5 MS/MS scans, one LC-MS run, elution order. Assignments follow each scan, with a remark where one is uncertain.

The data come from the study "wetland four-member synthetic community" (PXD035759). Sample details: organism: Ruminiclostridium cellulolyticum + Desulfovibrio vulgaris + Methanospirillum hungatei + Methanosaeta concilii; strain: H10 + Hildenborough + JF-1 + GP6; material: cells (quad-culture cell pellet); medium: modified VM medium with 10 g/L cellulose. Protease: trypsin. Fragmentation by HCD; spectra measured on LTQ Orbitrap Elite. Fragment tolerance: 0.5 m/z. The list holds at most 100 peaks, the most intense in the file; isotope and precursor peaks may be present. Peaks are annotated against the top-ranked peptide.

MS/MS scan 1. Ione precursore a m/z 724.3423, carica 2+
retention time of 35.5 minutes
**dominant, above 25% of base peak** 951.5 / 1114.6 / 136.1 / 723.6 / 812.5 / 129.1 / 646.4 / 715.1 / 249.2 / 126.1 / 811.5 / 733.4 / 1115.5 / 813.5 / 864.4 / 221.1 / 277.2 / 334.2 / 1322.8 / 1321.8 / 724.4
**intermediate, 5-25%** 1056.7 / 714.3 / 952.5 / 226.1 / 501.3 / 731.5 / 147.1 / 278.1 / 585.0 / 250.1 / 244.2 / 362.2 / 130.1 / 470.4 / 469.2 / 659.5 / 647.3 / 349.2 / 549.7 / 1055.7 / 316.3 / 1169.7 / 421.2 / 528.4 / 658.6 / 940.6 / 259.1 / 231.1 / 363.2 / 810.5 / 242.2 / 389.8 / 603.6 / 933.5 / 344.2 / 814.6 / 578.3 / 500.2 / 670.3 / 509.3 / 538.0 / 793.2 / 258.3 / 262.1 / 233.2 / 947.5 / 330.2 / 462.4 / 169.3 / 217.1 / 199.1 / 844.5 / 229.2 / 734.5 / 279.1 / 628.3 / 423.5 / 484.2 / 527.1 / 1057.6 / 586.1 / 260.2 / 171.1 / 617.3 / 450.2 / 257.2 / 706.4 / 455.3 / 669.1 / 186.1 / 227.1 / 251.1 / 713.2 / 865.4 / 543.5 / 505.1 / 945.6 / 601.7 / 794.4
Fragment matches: y_1 +K at 147.1; y_2 +D at 262.1; y_3 +S at 349.2; y_6 +PSL at 646.4; y_7 +S at 733.4; y_8 +M at 864.4; y_9 +S at 951.5; y_10 +Y at 1114.6; b_2 +YG at 221.1; b_3 +I at 334.2; y_1-H2O at 129.1; y_2-H2O at 244.2; b_3-H2O at 316.3; a_4 at 469.2; parent-H2O 2+ at 715.1; y_6 iso1 at 647.3; y_7 iso1 at 734.5; y_8 iso1 at 865.4; y_9 iso1 at 952.5; y_10 iso1 at 1115.5
Interpretation: YGIYSMSPSLSDK 99%
Matched intensity: 34%; Order taken from the database: Y1-G2, P8-L10

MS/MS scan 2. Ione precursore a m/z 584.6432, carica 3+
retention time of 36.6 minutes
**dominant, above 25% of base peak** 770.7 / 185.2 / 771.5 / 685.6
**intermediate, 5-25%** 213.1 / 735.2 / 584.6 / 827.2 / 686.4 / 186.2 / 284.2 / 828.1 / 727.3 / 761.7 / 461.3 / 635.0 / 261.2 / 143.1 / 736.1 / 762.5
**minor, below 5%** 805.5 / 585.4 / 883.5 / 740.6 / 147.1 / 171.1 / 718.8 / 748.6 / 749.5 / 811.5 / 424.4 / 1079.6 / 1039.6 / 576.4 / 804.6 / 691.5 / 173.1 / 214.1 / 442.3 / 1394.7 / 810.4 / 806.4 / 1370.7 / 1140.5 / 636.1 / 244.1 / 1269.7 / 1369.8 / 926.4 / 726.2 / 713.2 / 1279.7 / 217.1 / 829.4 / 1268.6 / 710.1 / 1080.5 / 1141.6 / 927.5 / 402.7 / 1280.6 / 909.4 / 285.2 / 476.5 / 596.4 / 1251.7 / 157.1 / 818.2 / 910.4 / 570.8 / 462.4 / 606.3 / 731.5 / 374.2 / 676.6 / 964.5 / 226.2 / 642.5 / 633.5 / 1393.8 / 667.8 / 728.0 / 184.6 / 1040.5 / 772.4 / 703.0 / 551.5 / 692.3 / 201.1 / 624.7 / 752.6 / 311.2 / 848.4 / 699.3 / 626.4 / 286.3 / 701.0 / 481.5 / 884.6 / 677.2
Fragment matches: nothing assigned
Interpretation: no peptide assigned

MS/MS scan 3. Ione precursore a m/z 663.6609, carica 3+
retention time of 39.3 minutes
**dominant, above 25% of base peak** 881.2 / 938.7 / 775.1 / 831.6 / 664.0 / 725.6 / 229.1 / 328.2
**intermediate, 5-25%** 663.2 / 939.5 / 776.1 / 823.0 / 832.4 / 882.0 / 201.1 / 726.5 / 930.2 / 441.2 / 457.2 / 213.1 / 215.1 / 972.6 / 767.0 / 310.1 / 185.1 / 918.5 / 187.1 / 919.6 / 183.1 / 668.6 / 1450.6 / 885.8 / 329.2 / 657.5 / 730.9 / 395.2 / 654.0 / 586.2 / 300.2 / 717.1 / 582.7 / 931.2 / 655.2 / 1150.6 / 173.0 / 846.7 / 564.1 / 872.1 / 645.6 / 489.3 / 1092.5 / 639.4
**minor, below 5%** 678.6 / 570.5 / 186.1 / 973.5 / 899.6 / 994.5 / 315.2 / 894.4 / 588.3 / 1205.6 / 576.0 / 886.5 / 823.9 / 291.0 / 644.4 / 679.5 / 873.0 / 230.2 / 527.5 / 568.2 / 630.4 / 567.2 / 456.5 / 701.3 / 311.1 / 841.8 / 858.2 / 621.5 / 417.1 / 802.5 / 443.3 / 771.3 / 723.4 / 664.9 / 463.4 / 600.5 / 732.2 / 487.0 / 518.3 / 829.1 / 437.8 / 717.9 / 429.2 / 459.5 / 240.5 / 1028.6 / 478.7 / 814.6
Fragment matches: nothing assigned
Interpretation: none found

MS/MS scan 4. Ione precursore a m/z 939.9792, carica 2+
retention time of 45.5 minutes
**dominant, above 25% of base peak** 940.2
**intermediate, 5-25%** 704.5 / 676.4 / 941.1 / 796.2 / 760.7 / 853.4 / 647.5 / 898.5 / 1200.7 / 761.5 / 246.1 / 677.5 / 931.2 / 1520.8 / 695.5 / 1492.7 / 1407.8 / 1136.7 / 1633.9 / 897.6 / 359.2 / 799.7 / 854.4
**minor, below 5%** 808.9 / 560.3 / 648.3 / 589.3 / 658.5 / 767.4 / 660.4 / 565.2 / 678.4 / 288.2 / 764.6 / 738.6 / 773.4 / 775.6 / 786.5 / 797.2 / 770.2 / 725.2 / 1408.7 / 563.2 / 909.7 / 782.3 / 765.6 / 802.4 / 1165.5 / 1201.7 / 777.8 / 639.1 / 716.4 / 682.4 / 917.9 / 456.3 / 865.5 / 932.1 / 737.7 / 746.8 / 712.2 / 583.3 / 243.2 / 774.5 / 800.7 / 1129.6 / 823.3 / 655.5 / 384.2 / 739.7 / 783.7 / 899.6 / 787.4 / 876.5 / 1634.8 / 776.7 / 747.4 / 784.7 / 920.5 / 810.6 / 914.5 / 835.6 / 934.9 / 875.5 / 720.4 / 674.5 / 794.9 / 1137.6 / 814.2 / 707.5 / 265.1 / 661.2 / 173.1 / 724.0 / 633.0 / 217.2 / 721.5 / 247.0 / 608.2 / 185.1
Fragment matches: y_2 +VK at 246.1; y_8 at 898.5; y_10 +SE(+21.98) at 1136.7; y_14 at 1520.8; b_2 +AT at 173.1; b_3 +D at 288.2; b_12 at 1165.5; b_14 +QN at 1407.8; b_16 +II at 1633.9; y_7-NH3 at 810.6; b_5-NH3 at 456.3; b_8-H2O at 725.2; parent-H2O 2+ at 931.2; y_8 iso1 at 899.6; b_14 iso1 at 1408.7; b_16 iso1 at 1634.8
Interpretation: ATDANGNVSEALQNIIVK plus a sodium ion in place of a proton (+21.982 Da), site not determined 90%

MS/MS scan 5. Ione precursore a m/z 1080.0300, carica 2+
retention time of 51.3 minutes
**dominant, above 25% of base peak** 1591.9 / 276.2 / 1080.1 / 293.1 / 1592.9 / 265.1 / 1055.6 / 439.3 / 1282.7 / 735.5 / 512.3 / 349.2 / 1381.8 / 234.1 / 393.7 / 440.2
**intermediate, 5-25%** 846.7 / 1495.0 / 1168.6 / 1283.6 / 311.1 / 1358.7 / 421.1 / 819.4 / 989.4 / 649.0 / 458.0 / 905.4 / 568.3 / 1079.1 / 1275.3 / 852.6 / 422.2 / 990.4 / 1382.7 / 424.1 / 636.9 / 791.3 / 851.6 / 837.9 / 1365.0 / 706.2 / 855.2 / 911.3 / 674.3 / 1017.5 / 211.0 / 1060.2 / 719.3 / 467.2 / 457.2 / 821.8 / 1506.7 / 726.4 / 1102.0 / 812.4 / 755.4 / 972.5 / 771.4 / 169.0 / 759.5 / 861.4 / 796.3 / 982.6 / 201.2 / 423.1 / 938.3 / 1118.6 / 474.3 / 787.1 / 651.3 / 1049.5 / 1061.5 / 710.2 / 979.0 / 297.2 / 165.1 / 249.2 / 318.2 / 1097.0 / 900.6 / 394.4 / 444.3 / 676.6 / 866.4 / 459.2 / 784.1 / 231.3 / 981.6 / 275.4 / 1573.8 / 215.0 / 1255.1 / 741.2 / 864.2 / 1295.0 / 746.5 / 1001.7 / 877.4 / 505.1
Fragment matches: y_2 +SK at 234.1; y_3 +N(+0.98) at 349.2; y_4 +Y at 512.3; y_6 +DV at 726.4; y_9 +SLE at 1055.6; y_10 +L at 1168.6; y_11 +N at 1282.7; y_12 +V at 1381.8; y_14 +PI at 1591.9; b_2 +EY at 293.1; b_3 +F at 440.2; b_4 +Q at 568.3; b_7 +PIV at 877.4; y_14-H2O at 1573.8; a_2 at 265.1; y_11 iso1 at 1283.6; y_12 iso1 at 1382.7; y_14 iso1 at 1592.9
Interpretation: EYFQPIVNLSLEDVYN(+0.98)SK 99%
Matched intensity: 29%; Order taken from the database: E1-Y2, P5-I6, S10-E12, D13-V14, S17-K18